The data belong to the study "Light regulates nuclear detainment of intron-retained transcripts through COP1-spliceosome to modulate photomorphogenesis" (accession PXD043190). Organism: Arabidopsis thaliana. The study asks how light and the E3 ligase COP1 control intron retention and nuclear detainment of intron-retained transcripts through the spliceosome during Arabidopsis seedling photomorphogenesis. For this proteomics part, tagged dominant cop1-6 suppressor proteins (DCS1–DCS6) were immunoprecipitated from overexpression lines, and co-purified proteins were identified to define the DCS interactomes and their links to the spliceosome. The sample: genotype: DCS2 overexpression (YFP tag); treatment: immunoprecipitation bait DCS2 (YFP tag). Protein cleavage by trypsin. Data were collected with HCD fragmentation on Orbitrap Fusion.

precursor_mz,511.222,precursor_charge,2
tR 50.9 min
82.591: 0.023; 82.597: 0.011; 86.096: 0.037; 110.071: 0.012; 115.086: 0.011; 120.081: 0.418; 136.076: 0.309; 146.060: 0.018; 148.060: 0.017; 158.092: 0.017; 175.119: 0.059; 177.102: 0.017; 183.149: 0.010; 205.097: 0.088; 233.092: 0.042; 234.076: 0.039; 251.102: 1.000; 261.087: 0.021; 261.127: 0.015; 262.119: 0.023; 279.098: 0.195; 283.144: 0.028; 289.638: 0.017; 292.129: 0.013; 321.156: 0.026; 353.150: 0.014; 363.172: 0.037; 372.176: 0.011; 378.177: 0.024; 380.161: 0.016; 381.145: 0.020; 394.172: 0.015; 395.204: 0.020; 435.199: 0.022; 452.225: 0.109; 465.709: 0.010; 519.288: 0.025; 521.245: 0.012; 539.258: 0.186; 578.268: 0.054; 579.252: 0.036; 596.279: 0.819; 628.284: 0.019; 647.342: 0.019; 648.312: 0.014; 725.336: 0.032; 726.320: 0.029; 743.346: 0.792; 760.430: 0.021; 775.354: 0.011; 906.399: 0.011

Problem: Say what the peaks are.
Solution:
ion	m/z
y1	175.119
y3	395.204
y4	452.225
y5	539.258
y6	596.279
y7	743.346
y7(2+)	372.176
b2	279.098
y1-NH3	158.092
y2-NH3	321.156
y3-NH3	378.177
y4-NH3	435.199
y5-H2O	521.245
y5-H2O(2+)	261.127
y6-H2O	578.268
y6-NH3	579.252
y6-H2O(2+)	289.638
y7-H2O	725.336
y7-NH3	726.320
y7-H2O(2+)	363.172
b2-H2O	261.087
a2	251.102
FG-CO internal	177.102
FG internal	205.097
FGS internal	292.129
immonium F	120.081
immonium Y	136.076

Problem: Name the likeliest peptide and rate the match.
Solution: DYFGSGGYR
Reliability: 99%